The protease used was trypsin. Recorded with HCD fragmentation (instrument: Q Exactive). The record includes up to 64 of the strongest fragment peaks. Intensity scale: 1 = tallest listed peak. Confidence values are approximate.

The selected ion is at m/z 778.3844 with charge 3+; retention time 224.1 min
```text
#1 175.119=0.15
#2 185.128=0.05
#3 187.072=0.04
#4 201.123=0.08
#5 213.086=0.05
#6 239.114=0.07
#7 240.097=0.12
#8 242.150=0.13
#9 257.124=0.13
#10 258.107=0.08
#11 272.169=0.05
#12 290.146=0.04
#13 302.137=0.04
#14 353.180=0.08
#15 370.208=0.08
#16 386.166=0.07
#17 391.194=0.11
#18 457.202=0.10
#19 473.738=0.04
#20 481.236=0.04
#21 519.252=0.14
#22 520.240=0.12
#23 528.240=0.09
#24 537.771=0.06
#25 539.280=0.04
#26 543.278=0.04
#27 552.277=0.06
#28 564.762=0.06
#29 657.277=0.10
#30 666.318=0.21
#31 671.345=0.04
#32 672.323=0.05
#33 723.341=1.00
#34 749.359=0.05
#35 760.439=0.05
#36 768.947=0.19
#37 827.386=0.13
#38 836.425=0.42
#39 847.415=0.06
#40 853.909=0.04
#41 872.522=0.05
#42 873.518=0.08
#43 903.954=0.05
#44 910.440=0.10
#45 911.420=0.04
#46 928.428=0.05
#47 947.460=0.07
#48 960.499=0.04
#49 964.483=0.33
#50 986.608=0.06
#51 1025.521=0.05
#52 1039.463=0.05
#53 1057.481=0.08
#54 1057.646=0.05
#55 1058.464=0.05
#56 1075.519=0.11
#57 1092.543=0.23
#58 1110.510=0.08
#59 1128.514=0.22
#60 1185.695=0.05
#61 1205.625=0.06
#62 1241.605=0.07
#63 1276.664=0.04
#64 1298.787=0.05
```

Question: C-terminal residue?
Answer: Residue: arginine (R).

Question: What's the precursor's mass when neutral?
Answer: Neutral mass: 2332.131 Da; formula: (m/z − 1.00728) × 3.

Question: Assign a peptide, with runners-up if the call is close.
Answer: AGEQAAEGLTEALQQLGFQTDR (99%)

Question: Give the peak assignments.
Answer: 175.119 (y1), 290.146 (y2), 391.194 (y3), 519.252 (y4), 666.318 (y5), 723.341 (y6), 836.425 (y7), 964.483 (y8), 1092.543 (y9), 1205.625 (y10), 1276.664 (y11), 258.107 (b3), 386.166 (b4), 457.202 (b5), 528.240 (b6), 657.277 (b7), 827.386 (b9), 928.428 (b10), 1057.481 (b11), 1128.514 (b12), 1241.605 (b13), 947.460 (y8-17), 473.738 (y8-18^2+), 1075.519 (y9-17), 537.771 (y9-18^2+), 240.097 (b3-18), 1039.463 (b11-18), 1110.510 (b12-18), 185.128 (int. AL), 187.072 (int. GE), 242.150 (int. LQ), 257.124 (int. QQ), 302.137 (int. TEA), 370.208 (int. LQQ)

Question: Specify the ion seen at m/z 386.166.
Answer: The peak at m/z 386.166 belongs to b4, i.e. the first 4 residues (AGEQ), charge 1+.

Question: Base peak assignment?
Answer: m/z 723.341 = y6; the last 6 residues (GFQTDR), charge 1+.